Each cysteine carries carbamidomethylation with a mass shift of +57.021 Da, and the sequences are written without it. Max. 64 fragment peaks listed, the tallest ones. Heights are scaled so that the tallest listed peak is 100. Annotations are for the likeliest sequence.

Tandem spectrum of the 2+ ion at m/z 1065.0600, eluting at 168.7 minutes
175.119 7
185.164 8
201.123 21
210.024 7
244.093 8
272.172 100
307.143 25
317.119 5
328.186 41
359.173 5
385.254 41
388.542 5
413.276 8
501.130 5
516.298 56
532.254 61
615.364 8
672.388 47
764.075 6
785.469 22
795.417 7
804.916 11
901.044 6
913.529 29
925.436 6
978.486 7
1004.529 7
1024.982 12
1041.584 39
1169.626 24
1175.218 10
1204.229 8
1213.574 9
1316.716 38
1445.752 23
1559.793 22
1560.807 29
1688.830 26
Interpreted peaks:
mz,ion
175.12,y1
272.17,y2
385.25,y3
516.30,y4
615.36,y5
672.39,y6
785.47,y7
913.53,y8
1041.58,y9
1169.63,y10
1316.72,y11
1445.75,y12
1559.79,y13
1688.83,y14
328.19,b3
185.16,a2
244.09,int(EN)
532.25,int(FQQQ)
1560.81,y13 13C
Candidate peptides:
1) LVDIENEFQQQLGVMIPR (secure)
Chemical formula: C94H153N25O29S
Monoisotopic mass: 2128.0987 Da
Cleavages seen: 15 of 17
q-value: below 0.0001
Neutral mass: 2128.105 Da
Residues the ladder does not order: L1-D3

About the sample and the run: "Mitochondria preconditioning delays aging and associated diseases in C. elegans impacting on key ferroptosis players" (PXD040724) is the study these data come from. The sample was obtained from Caenorhabditis elegans. Conditions of this sample: material: whole worms; extract: tryptic digest of worm lysate. The proteins were cleaved with trypsin. Run on Q Exactive.